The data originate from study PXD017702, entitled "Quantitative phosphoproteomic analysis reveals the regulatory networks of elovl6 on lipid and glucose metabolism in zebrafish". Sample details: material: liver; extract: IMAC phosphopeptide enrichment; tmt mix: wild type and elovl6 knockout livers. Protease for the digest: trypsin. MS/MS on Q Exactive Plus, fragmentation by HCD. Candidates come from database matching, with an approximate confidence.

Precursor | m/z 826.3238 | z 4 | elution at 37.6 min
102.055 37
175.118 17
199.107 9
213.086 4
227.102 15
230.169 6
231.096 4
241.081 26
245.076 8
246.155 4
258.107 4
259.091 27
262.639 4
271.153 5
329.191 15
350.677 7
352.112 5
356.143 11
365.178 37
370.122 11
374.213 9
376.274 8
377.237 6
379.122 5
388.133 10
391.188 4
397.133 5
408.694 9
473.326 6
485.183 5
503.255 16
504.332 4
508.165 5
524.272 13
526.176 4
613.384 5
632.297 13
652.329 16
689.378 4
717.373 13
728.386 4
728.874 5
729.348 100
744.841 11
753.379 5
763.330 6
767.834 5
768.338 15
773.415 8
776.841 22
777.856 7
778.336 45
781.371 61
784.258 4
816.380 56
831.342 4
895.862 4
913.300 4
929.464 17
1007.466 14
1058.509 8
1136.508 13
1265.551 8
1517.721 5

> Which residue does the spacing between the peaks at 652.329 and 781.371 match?
That is a gap of 129.042, so it matches glutamate (E) (residue mass 129.043).

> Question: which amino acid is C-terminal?
Arginine, written R.

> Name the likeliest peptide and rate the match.
[TMT6plex]-FM[Oxidation]QEPEEES[Phospho]S[Phospho]EEEEEELSPEEQAR
Confidence: 99%
Alternative assignments: none

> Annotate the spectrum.
y1 175.12
y2 246.16
y3 374.21
y4 503.26
y5 632.30
y6 729.35
y6++ 365.18
y7 816.38
y7++ 408.69
y8 929.46
y9 1058.51
b1 377.24
b2 524.27
b3 652.33
b4 781.37
b6 1007.47
b7 1136.51
b8 1265.55
b4-CH4SO 717.37
a4 753.38
EP-CO internal 199.11
EP internal 227.10
EE-CO internal 231.10
EE-H2O internal 241.08
QE internal 258.11
EE internal 259.09
EPE internal 356.14
EEE-H2O internal 370.12
EEE internal 388.13
EPEE internal 485.18
E immonium 102.06
cleaved tag 230.17

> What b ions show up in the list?
b1, b2, b3, b4, b6, b7 and b8.

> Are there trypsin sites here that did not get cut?
None were missed.